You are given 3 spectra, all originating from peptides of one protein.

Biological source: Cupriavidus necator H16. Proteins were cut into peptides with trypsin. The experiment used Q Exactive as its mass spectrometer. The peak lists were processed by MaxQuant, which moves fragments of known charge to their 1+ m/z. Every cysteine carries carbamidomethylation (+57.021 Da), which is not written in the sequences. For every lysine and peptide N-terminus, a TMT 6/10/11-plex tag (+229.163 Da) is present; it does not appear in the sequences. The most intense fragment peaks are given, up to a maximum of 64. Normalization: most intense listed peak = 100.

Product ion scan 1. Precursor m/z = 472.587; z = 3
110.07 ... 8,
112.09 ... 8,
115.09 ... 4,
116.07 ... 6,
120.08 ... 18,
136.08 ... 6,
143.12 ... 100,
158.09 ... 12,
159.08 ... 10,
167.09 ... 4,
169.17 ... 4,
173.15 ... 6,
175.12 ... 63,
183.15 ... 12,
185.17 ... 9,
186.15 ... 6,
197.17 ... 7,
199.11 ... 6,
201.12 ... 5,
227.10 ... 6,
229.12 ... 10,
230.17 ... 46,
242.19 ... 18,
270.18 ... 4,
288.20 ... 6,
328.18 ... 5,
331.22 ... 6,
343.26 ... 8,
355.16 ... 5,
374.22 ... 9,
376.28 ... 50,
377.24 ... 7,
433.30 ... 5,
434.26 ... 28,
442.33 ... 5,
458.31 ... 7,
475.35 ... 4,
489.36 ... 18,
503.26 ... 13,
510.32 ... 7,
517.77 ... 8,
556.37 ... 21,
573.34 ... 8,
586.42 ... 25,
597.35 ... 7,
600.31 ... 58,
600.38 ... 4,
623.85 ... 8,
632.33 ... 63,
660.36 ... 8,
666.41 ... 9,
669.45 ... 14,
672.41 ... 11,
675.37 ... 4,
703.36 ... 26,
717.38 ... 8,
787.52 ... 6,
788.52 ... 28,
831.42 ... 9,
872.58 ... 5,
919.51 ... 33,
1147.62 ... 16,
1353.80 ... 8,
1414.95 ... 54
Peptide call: TWDALPEQAR
Estimated probability: 0.99
Next best: n/a
Fragment annotation:
110.07 ... 8 <?>,
112.09 ... 8 <Imm-R-NH3>,
115.09 ... 4 <?>,
116.07 ... 6 <?>,
120.08 ... 18 <?>,
136.08 ... 6 <?>,
143.12 ... 100 <?>,
158.09 ... 12 <y1-NH3>,
159.08 ... 10 <?>,
167.09 ... 4 <?>,
169.17 ... 4 <?>,
173.15 ... 6 <?>,
175.12 ... 63 <y1>,
183.15 ... 12 <?>,
185.17 ... 9 <?>,
186.15 ... 6 <?>,
197.17 ... 7 <?>,
199.11 ... 6 <?>,
201.12 ... 5 <?>,
227.10 ... 6 <?>,
229.12 ... 10 <?>,
230.17 ... 46 <cleaved tag>,
242.19 ... 18 <?>,
270.18 ... 4 <?>,
288.20 ... 6 <?>,
328.18 ... 5 <?>,
331.22 ... 6 <b1>,
343.26 ... 8 <?>,
355.16 ... 5 <internal-PEQ>,
374.22 ... 9 <y3>,
376.28 ... 50 <?>,
377.24 ... 7 <?>,
433.30 ... 5 <?>,
434.26 ... 28 <?>,
442.33 ... 5 <?>,
458.31 ... 7 <?>,
475.35 ... 4 <?>,
489.36 ... 18 <?>,
503.26 ... 13 <y4>,
510.32 ... 7 <?>,
517.77 ... 8 <?>,
556.37 ... 21 <?>,
573.34 ... 8 <?>,
586.42 ... 25 <?>,
597.35 ... 7 <?>,
600.31 ... 58 <y5>,
600.38 ... 4 <?>,
623.85 ... 8 <?>,
632.33 ... 63 <b3>,
660.36 ... 8 <?>,
666.41 ... 9 <?>,
669.45 ... 14 <?>,
672.41 ... 11 <?>,
675.37 ... 4 <a4>,
703.36 ... 26 <b4>,
717.38 ... 8 <?>,
787.52 ... 6 <?>,
788.52 ... 28 <?>,
831.42 ... 9 <?>,
872.58 ... 5 <?>,
919.51 ... 33 <?>,
1147.62 ... 16 <?>,
1353.80 ... 8 <?>,
1414.95 ... 54 <?>

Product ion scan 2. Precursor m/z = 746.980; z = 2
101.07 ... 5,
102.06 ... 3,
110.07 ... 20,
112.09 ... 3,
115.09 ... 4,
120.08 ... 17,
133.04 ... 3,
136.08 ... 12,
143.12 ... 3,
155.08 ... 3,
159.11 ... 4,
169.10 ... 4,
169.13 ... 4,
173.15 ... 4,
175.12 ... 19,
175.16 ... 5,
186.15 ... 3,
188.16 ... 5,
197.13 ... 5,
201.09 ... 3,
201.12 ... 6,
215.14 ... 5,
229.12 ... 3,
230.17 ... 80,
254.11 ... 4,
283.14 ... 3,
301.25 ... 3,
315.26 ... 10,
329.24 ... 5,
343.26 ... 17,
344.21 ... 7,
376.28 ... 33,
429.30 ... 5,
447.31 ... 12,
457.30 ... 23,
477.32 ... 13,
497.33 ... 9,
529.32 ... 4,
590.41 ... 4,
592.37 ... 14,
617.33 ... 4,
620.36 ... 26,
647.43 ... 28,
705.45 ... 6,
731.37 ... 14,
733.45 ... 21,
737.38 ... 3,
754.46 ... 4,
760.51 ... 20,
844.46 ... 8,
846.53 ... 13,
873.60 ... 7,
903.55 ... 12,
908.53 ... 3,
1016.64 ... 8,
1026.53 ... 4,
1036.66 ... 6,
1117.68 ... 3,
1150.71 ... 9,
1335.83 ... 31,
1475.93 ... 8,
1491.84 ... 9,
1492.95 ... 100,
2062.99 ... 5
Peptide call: LNYILGITK
Estimated probability: 0.99
Next best: n/a
Fragment annotation:
101.07 ... 5 <?>,
102.06 ... 3 <?>,
110.07 ... 20 <?>,
112.09 ... 3 <?>,
115.09 ... 4 <?>,
120.08 ... 17 <?>,
133.04 ... 3 <?>,
136.08 ... 12 <Imm-Y>,
143.12 ... 3 <?>,
155.08 ... 3 <?>,
159.11 ... 4 <?>,
169.10 ... 4 <?>,
169.13 ... 4 <?>,
173.15 ... 4 <?>,
175.12 ... 19 <?>,
175.16 ... 5 <?>,
186.15 ... 3 <?>,
188.16 ... 5 <?>,
197.13 ... 5 <?>,
201.09 ... 3 <?>,
201.12 ... 6 <?>,
215.14 ... 5 <?>,
229.12 ... 3 <?>,
230.17 ... 80 <cleaved tag>,
254.11 ... 4 <?>,
283.14 ... 3 <?>,
301.25 ... 3 <?>,
315.26 ... 10 <a1>,
329.24 ... 5 <?>,
343.26 ... 17 <b1>,
344.21 ... 7 <?>,
376.28 ... 33 <y1>,
429.30 ... 5 <a2>,
447.31 ... 12 <?>,
457.30 ... 23 <b2>,
477.32 ... 13 <y2>,
497.33 ... 9 <?>,
529.32 ... 4 <?>,
590.41 ... 4 <y3>,
592.37 ... 14 <a3>,
617.33 ... 4 <?>,
620.36 ... 26 <b3>,
647.43 ... 28 <y4>,
705.45 ... 6 <a4>,
731.37 ... 14 <?>,
733.45 ... 21 <b4>,
737.38 ... 3 <?>,
754.46 ... 4 <?>,
760.51 ... 20 <y5>,
844.46 ... 8 <?>,
846.53 ... 13 <b5>,
873.60 ... 7 <y6>,
903.55 ... 12 <b6>,
908.53 ... 3 <?>,
1016.64 ... 8 <b7>,
1026.53 ... 4 <?>,
1036.66 ... 6 <y7>,
1117.68 ... 3 <b8>,
1150.71 ... 9 <y8>,
1335.83 ... 31 <?>,
1475.93 ... 8 <?>,
1491.84 ... 9 <?>,
1492.95 ... 100 <p>,
2062.99 ... 5 <?>

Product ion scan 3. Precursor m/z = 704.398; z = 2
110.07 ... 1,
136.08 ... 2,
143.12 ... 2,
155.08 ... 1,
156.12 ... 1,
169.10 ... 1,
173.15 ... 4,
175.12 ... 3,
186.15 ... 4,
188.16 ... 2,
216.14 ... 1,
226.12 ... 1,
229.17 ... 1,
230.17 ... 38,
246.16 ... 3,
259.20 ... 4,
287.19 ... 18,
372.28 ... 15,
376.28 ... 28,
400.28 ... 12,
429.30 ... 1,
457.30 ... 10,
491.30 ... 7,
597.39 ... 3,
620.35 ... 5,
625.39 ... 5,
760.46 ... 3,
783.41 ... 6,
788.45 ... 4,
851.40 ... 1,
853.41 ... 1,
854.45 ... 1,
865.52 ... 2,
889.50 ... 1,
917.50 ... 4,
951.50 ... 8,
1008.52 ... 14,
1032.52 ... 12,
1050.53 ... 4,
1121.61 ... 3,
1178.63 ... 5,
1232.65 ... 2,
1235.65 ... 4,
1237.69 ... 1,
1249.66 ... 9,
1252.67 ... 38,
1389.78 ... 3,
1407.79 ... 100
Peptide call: GIGPAYEDK
Estimated probability: 0.99
Next best: n/a
Fragment annotation:
110.07 ... 1 <?>,
136.08 ... 2 <Imm-Y>,
143.12 ... 2 <?>,
155.08 ... 1 <?>,
156.12 ... 1 <?>,
169.10 ... 1 <?>,
173.15 ... 4 <?>,
175.12 ... 3 <?>,
186.15 ... 4 <?>,
188.16 ... 2 <?>,
216.14 ... 1 <?>,
226.12 ... 1 <internal-GPA>,
229.17 ... 1 <?>,
230.17 ... 38 <cleaved tag>,
246.16 ... 3 <?>,
259.20 ... 4 <a1>,
287.19 ... 18 <b1>,
372.28 ... 15 <a2>,
376.28 ... 28 <y1>,
400.28 ... 12 <b2>,
429.30 ... 1 <a3>,
457.30 ... 10 <b3>,
491.30 ... 7 <y2>,
597.39 ... 3 <a5>,
620.35 ... 5 <y3>,
625.39 ... 5 <b5>,
760.46 ... 3 <a6>,
783.41 ... 6 <y4>,
788.45 ... 4 <b6>,
851.40 ... 1 <?>,
853.41 ... 1 <?>,
854.45 ... 1 <y5>,
865.52 ... 2 <?>,
889.50 ... 1 <a7>,
917.50 ... 4 <b7>,
951.50 ... 8 <y6>,
1008.52 ... 14 <y7>,
1032.52 ... 12 <b8>,
1050.53 ... 4 <?>,
1121.61 ... 3 <y8>,
1178.63 ... 5 <?>,
1232.65 ... 2 <?>,
1235.65 ... 4 <?>,
1237.69 ... 1 <?>,
1249.66 ... 9 <?>,
1252.67 ... 38 <?>,
1389.78 ... 3 <?>,
1407.79 ... 100 <p>

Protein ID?
Adenylosuccinate synthetase (purA, A0A1K0JQT4).

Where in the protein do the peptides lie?
GIGPAYEDK (140-148), LNYILGITK (267-275), TWDALPEQAR (402-411).

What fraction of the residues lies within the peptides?
28 of 446 amino acid residues (6%).